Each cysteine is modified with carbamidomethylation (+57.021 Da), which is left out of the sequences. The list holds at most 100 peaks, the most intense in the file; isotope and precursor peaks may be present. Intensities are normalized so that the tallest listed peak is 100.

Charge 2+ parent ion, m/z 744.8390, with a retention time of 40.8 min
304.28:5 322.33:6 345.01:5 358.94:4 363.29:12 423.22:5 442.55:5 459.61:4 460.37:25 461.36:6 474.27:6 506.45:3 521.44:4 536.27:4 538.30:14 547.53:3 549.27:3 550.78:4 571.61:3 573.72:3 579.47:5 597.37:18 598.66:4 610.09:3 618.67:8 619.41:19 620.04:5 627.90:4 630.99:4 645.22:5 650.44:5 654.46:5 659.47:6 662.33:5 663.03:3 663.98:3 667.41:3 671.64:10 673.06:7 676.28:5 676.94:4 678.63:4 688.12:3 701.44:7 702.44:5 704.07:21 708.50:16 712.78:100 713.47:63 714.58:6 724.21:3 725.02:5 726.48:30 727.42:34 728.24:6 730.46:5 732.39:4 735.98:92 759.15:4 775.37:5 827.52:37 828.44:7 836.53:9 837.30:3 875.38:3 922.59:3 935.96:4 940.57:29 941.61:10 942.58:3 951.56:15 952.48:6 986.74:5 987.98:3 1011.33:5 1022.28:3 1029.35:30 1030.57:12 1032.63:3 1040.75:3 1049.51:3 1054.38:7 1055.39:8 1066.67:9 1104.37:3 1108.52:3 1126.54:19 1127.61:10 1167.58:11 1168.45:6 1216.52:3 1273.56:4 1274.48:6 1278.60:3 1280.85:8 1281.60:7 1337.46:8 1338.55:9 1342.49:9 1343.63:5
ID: FSQWLDDHPSEK
Probability correct: 99%
PTMs: none
Formula: C67H93N17O22
Calculated monoisotopic mass: 1487.6681 Da
Matched intensity: 31%
Taxon: Mus musculus
Measured neutral mass: 1487.663 Da
Identified fragments: 735.98 is p-H2O++, 827.52 is y7, 1029.35 is b8, 940.57 is y8, 460.37 is y4, 1126.54 is y9 or b9, 597.37 is y5, 363.29 is b3 or y3, 941.61 is y8 13C, 671.64 is y11++, 828.44 is y7 13C, 461.36 is y4 13C, 579.47 is y5-H2O, 521.44 is a4, 549.27 is b4, 922.59 is y8-H2O, 875.38 is b7-NH3

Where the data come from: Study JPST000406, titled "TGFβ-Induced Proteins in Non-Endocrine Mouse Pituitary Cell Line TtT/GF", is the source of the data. The sample was sourced from Mus musculus. Experimental condition: strain: TtT/GF; material: cultured cells; silac mix: vehicle (light) and SB431542 TGFβ receptor I inhibitor (heavy); fraction: fraction 4. Cleaved with trypsin. Instrument: LTQ Orbitrap. MS2 resolution: low (0.5 m/z tolerance).